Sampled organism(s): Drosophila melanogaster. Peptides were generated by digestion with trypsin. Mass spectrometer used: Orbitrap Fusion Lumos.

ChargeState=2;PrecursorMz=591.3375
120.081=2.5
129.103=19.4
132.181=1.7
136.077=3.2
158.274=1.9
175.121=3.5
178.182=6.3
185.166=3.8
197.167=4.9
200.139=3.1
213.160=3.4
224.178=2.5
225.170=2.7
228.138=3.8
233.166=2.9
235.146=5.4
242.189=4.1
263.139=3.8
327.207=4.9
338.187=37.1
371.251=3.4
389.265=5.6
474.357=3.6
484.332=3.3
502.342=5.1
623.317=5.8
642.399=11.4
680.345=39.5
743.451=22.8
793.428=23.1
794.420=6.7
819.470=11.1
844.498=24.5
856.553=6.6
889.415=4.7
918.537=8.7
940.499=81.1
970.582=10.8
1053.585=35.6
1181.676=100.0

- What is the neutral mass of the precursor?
  From (m/z − 1.00728) × 2 we get 1180.660 Da.

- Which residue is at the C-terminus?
  It is arginine (R).

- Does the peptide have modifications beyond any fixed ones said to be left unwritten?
  Negative.

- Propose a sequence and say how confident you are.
  KLFIGGLDYR
Reliability: 0.99

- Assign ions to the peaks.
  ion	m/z
imm. F	120.08
imm. Y	136.08
y1	175.12
b2-H2O	224.18
int. IGG	228.14
b2	242.19
y2	338.19
b3-H2O	371.25
b3	389.27
b4-H2O	484.33
b4	502.34
y5	623.32
y6	680.35
y7	793.43
b8	844.50
y8	940.50
y9	1053.59
precursor	1181.68
Further peaks fit a co-eluting peptide: VLNITGTPIVR [z=2] - b2 213.16, b3 327.21, y6 642.40, y7 743.45, y9 970.58